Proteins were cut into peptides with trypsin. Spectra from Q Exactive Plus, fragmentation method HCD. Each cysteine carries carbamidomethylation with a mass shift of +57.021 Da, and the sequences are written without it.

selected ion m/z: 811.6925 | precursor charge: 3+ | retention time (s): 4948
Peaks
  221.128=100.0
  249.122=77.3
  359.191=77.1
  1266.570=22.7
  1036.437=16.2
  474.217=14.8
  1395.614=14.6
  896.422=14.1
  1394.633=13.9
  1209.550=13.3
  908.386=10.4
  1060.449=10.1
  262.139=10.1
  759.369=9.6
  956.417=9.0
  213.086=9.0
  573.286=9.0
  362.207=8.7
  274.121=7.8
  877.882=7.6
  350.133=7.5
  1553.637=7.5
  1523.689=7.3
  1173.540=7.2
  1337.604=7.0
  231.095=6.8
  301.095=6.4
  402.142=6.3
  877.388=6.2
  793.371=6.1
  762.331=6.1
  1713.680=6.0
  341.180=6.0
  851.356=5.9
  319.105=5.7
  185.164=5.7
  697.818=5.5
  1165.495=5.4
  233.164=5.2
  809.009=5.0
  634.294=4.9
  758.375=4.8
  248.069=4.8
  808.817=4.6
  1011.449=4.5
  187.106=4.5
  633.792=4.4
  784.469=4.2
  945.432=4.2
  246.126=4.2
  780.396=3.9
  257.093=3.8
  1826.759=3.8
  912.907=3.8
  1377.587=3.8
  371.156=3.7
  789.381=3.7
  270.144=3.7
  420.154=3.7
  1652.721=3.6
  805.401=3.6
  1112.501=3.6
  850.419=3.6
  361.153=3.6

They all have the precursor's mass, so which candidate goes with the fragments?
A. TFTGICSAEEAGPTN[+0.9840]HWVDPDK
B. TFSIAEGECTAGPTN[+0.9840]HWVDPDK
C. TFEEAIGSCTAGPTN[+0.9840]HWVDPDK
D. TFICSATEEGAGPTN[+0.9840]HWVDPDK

D, that is, TFICSATEEGAGPTN[+0.9840]HWVDPDK.

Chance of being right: 99%
Labelled peaks:
213.086 → DP internal
221.128 → a(2)+
231.095 → TE internal
246.126 → IC-CO internal
248.069 → CS internal
249.122 → b(2)+
262.139 → y(2)+
274.121 → IC internal
301.095 → CSA-H2O internal
319.105 → CSA internal
341.180 → y(3)-H2O+
359.191 → y(3)+
361.153 → ICS internal
362.207 → b(3)+
371.156 → GPTN[+0.9840] internal
420.154 → CSAT internal
474.217 → y(4)+
573.286 → y(5)+
633.792 → y(11)++
634.294 → y(11)++ M+1
697.818 → y(13)++
759.369 → y(6)+
762.331 → y(14)++
877.388 → y(16)++
896.422 → y(7)+
912.907 → y(17)++
956.417 → y(18)++
1011.449 → y(8)+
1036.437 → y(19)++
1112.501 → y(9)+
1209.550 → y(10)+
1266.570 → y(11)+
1337.604 → y(12)+
1377.587 → y(13)-NH3+
1394.633 → y(13)+
1523.689 → y(14)+
1652.721 → y(15)+